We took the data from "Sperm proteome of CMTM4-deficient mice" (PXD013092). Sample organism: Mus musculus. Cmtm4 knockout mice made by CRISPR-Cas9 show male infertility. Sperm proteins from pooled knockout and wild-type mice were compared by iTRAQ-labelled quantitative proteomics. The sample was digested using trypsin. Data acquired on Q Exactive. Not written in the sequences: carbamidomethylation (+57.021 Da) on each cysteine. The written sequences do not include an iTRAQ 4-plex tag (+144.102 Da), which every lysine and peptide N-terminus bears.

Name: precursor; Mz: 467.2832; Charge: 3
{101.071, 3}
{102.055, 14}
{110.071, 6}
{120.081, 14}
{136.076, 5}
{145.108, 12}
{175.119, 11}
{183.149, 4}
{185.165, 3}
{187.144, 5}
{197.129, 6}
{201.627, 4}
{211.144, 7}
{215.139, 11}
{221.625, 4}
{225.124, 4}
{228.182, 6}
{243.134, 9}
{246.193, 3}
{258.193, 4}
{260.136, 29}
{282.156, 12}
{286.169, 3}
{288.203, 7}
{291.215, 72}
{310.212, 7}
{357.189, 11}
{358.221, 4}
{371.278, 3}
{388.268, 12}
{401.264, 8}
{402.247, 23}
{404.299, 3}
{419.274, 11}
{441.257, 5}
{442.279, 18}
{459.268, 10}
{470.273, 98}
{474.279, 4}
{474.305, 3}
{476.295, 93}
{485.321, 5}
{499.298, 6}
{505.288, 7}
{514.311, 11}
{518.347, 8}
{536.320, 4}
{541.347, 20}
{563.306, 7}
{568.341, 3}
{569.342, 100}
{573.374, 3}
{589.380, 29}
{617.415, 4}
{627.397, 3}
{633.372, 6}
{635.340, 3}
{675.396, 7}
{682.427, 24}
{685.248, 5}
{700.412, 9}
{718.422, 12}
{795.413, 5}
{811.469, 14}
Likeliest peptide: DPLVIELGQK
Est. probability: 99%
Formula: C58[13C]6H110N14[15N]2O18
Theoretical neutral mass: 1398.8326 Da
Mass error: -3.4 ppm
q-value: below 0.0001
Protein: Peptidyl-prolyl cis-trans isomerase FKBP11 (Fkbp11, Q9D1M7)
Precursor neutral mass: 1398.828 Da
Stretches of unproven order: none
Peak identities:
291.215	y1
419.274	y2
476.295	y3
589.380	y4
718.422	y5
260.136	b1
357.189	b2
470.273	b3
569.342	b4
682.427	b5
811.469	b6
401.264	y2-H2O
402.247	y2-NH3
201.627	y2-NH3++
459.268	y3-NH3
700.412	y5-H2O
442.279	a3
541.347	a4
183.149	internal PL-CO
211.144	internal PL
215.139	internal IE-CO
225.124	internal IE-H2O
243.134	internal IE
310.212	internal PLV
101.071	immonium Q
102.055	immonium E
145.108	cleaved tag